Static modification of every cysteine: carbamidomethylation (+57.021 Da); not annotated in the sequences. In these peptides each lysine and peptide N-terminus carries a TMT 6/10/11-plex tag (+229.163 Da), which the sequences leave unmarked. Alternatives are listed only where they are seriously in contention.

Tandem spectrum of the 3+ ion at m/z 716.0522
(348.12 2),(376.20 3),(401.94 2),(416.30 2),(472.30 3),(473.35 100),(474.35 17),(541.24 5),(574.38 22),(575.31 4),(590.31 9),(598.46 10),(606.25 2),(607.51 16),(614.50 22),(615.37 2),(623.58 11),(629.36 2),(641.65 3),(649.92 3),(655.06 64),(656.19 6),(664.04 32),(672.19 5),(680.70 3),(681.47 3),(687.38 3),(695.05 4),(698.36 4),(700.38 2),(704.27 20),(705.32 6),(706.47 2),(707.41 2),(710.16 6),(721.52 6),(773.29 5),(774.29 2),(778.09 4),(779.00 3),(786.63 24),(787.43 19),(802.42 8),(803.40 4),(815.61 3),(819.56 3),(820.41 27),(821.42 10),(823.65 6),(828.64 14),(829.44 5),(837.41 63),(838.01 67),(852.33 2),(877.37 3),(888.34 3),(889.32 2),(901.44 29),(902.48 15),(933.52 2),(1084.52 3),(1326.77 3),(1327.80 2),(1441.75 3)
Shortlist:
  SVSSPVDPNTIDMTPK 99%
Elemental formula: C87[13C]8H158N20[15N]2O31S
Calculated monoisotopic mass: 2145.1393 Da
Matched intensity: 69%
Bond coverage: 9 of 15
Source protein: Cytochrome P450 2B3 (Cyp2b3, P13107)
Protein positions: 458-473
Species: Rattus norvegicus
Measured neutral mass: 2145.135 Da
Peptide ends: one end was not made by the enzyme
Stretches of unproven order: S1-V2, P5-D7, P8-T10
Peaks accounted for:
(348.12 2) unknown,(376.20 3) y1,(401.94 2) unknown,(416.30 2) b2,(472.30 3) unknown,(473.35 100) y2,(474.35 17) y2 13C,(541.24 5) unknown,(574.38 22) y3,(575.31 4) y3 13C,(590.31 9) b4,(598.46 10) b10-H2O^2+,(606.25 2) unknown,(607.51 16) b10^2+,(614.50 22) y9-H2O^2+,(615.37 2) unknown,(623.58 11) y9^2+,(629.36 2) unknown,(641.65 3) unknown,(649.92 3) unknown,(655.06 64) b11-H2O^2+,(656.19 6) unknown,(664.04 32) b11^2+,(672.19 5) unknown,(680.70 3) unknown,(681.47 3) unknown,(687.38 3) unknown,(695.05 4) unknown,(698.36 4) unknown,(700.38 2) unknown,(704.27 20) unknown,(705.32 6) unknown,(706.47 2) unknown,(707.41 2) unknown,(710.16 6) unknown,(721.52 6) unknown,(773.29 5) unknown,(774.29 2) unknown,(778.09 4) unknown,(779.00 3) unknown,(786.63 24) b13^2+ or b6,(787.43 19) unknown,(802.42 8) y5-H2O,(803.40 4) unknown,(815.61 3) unknown,(819.56 3) unknown,(820.41 27) y5,(821.42 10) y5 13C,(823.65 6) unknown,(828.64 14) b14-H2O^2+,(829.44 5) unknown,(837.41 63) b14^2+,(838.01 67) unknown,(852.33 2) unknown,(877.37 3) unknown,(888.34 3) unknown,(889.32 2) unknown,(901.44 29) b7,(902.48 15) b7 13C,(933.52 2) y6,(1084.52 3) unknown,(1326.77 3) b11,(1327.80 2) b11 13C,(1441.75 3) b12

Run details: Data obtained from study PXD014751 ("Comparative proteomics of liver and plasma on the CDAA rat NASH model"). Sample: Rattus norvegicus. Sample details: strain: Han Wistar (RjHan:WI); time: 12 weeks on diet; diet: CDAA and CSAA animals mixed in one TMT plex. The digestion used trypsin. Acquisition details: instrument Orbitrap Fusion Lumos, fragmentation CID. Fragment masses are of low resolution, good to about 0.5 m/z.